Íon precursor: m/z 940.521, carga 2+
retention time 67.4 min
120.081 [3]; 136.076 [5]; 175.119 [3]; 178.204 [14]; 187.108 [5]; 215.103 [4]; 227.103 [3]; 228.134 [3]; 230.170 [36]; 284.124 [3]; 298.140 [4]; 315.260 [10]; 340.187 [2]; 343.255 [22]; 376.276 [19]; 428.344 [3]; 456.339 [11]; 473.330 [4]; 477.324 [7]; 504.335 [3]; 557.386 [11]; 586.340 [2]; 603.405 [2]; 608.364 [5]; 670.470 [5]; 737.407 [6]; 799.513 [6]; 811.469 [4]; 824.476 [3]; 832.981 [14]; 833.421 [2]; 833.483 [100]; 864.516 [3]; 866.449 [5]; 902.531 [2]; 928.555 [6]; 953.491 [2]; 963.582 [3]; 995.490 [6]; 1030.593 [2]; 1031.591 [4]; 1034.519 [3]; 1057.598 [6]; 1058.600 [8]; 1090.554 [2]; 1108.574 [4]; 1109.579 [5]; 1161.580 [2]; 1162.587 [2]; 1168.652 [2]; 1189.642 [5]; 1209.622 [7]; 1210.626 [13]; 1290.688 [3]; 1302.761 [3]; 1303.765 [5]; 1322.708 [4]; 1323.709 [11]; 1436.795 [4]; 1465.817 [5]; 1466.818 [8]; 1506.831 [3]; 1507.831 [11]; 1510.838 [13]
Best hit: VSEYVPEIVNFVQK[TMT6plex] - 0.80
Peak annotations:
120.081 [3] (immonium F); 136.076 [5] (immonium Y); 175.119 [3] (?); 178.204 [14] (?); 187.108 [5] (b(2)); 215.103 [4] (?); 227.103 [3] (?); 228.134 [3] (?); 230.170 [36] (intact tag); 284.124 [3] (?); 298.140 [4] (b(3)-H2O); 315.260 [10] (?); 340.187 [2] (?); 343.255 [22] (?); 376.276 [19] (y(1)); 428.344 [3] (?); 456.339 [11] (?); 473.330 [4] (?); 477.324 [7] (?); 504.335 [3] (y(2)); 557.386 [11] (?); 586.340 [2] (?); 603.405 [2] (y(3)); 608.364 [5] (?); 670.470 [5] (?); 737.407 [6] (?); 799.513 [6] (?); 811.469 [4] (?); 824.476 [3] (?); 832.981 [14] (?); 833.421 [2] (?); 833.483 [100] (?); 864.516 [3] (y(5)); 866.449 [5] (?); 902.531 [2] (?); 928.555 [6] (?); 953.491 [2] (?); 963.582 [3] (y(6)); 995.490 [6] (?); 1030.593 [2] (?); 1031.591 [4] (?); 1034.519 [3] (?); 1057.598 [6] (?); 1058.600 [8] (?); 1090.554 [2] (?); 1108.574 [4] (?); 1109.579 [5] (?); 1161.580 [2] (?); 1162.587 [2] (?); 1168.652 [2] (?); 1189.642 [5] (?); 1209.622 [7] (?); 1210.626 [13] (?); 1290.688 [3] (?); 1302.761 [3] (y(9)); 1303.765 [5] (?); 1322.708 [4] (?); 1323.709 [11] (?); 1436.795 [4] (?); 1465.817 [5] (?); 1466.818 [8] (?); 1506.831 [3] (?); 1507.831 [11] (?); 1510.838 [13] (?)

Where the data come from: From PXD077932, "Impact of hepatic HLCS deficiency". Sample: Mus musculus. Recorded for this sample: run type: fraction series; material: liver; genotype: Hlcs floxed; time: 24 h fasted; tmt mix: eGFP-injected control and iCre-injected Hlcs liver knockout; fraction: 5. The protein sample was treated with trypsin for digestion. These are HCD spectra acquired on Orbitrap Fusion Lumos.